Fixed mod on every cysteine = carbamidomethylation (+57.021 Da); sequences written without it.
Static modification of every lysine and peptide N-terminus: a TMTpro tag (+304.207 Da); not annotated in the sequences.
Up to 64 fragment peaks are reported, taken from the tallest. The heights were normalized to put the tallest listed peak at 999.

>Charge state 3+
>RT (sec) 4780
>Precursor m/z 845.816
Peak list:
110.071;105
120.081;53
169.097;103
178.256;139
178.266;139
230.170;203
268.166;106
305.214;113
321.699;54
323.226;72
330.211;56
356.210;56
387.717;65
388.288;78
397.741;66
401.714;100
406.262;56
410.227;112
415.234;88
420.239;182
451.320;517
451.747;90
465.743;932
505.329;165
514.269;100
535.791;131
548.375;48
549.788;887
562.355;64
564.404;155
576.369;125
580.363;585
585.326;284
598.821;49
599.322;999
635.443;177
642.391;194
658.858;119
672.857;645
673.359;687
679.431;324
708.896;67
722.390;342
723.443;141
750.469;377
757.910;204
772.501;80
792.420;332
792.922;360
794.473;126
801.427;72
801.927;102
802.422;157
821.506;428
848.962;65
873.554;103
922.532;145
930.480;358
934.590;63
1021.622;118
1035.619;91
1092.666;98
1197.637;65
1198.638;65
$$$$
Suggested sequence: TVHCQPAVFVASLAAVEK 99%
Molecular formula: C102[13C]14H189N25[15N]4O31S
Share of listed intensity explained: 77%
Bond coverage: 17 of 17
Organism: Mus musculus
Precursor neutral mass: 2534.426 Da
Fragment matches: 110.071 Imm-H | 120.081 Imm-F | 169.097 PA internal | 268.166 PAV internal | 305.214 intact tag | 321.699 b3 2+ | 401.714 b4 2+ | 406.262 b1 | 415.234 PAVF internal | 451.320 y1 | 465.743 b5 2+ | 505.329 b2 | 514.269 b6 2+ | 549.788 b7 2+ | 562.355 y2-H2O | 580.363 y2 | 599.322 b8 2+ | 642.391 b3 | 672.857 b9 2+ | 673.359 b9 2+ 13C | 679.431 y3 | 722.390 b10 2+ | 750.469 y4 | 757.910 b11 2+ | 792.420 b12-H2O 2+ | 792.922 b12-H2O 2+ 13C | 794.473 y13-H2O 2+ | 801.427 b12 2+ | 801.927 b12 2+ 13C | 802.422 b4 | 821.506 y5 | 848.962 b13-H2O 2+ | 930.480 b5 | 934.590 y6 | 1021.622 y7 | 1092.666 y8 | 1197.637 b8 | 1198.638 b8 13C
Further peaks fit a co-eluting peptide: SALFAQINQGESITHALK/3 at m/z 846.15, with 564.404 y2 | 576.369 b3 | 635.443 y3 | 772.501 y4 | 873.554 y5 | 922.532 b6 | 1035.619 b7

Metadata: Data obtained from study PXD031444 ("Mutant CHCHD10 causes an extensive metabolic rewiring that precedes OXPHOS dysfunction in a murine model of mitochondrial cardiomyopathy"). Species of origin: Mus musculus. Sample details: material: heart. Digestion enzyme: trypsin. Which instrument and fragmentation? Orbitrap Fusion Lumos and HCD.